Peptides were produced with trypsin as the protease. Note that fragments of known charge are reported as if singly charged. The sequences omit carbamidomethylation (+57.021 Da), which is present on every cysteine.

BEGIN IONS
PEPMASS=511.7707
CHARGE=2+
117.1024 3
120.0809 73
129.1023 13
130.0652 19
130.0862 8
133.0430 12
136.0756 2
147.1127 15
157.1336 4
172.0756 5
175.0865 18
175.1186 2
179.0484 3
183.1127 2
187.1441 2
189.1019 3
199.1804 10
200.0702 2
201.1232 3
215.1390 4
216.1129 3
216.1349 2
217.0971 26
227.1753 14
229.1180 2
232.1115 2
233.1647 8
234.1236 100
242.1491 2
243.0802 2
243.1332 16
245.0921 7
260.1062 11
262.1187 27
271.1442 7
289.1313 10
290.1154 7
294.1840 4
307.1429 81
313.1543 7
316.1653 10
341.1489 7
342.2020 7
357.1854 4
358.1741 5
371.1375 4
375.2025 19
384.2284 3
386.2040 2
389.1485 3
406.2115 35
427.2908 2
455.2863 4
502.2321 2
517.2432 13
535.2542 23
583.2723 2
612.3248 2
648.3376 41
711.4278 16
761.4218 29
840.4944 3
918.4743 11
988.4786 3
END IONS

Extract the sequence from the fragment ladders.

With a charge of 2+, the precursor at m/z 511.7707 amounts to 1021.527 Da as a neutral molecule.

Start at 19.018 (water plus a proton) and follow the y series from the C-terminus:
y1 147.1127: +128.0949 = K
y2 307.1429: +160.0302 = C(+57.02)
y3 406.2115: +99.0686 = V
y4 535.2542: +129.0427 = E
y5 648.3376: +113.0834 = L/I
y6 761.4218: +113.0842 = L/I
Gap between the last y ion and the whole peptide (MH+): 261.11 = a gap, perhaps F + N

With a proton (1.007) as the starting point, the b ladder from the N-terminus reads:
b2 262.1187: +261.1114 = a gap, perhaps F + N
b3 375.2025: +113.0838 = L/I

That gives (261.1114 Da)LLEVCK; these steps do not settle the rest. Each L may be isoleucine.

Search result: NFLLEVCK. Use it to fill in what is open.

NF weighs 261.111, for the gap of 261.1114.
Total: 1021.527 Da calculated, 1021.527 Da from the precursor.

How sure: almost certain, 99%
Annotation: 234.1236 [a2]; 307.1429 [y2]; 120.0809 [imm(F)]; 648.3376 [y5]; 406.2115 [y3]; 761.4218 [y6]; 262.1187 [b2]; 535.2542 [y4]; 375.2025 [b3]; 243.1332 [LE internal]; 147.1127 [y1]; 227.1753 [LL internal]; 517.2432 [y4-18]; 129.1023 [y1-18]; 133.0430 [imm(C(cam))]; 260.1062 [VC internal]; 289.1313 [y2-18]; 199.1804 [LL-28 internal]; 130.0862 [y1-17]; 290.1154 [y2-17]; 245.0921 [b2-17]; 342.2020 [LEV internal]; 358.1741 [b3-17]; 455.2863 [LLEV internal]; 215.1390 [LE-28 internal]; 371.1375 [EVC-18 internal]; 389.1485 [EVC internal]; 201.1232 [EV-28 internal]; 232.1115 [VC-28 internal]; 229.1180 [EV internal]; 502.2321 [LEVC internal]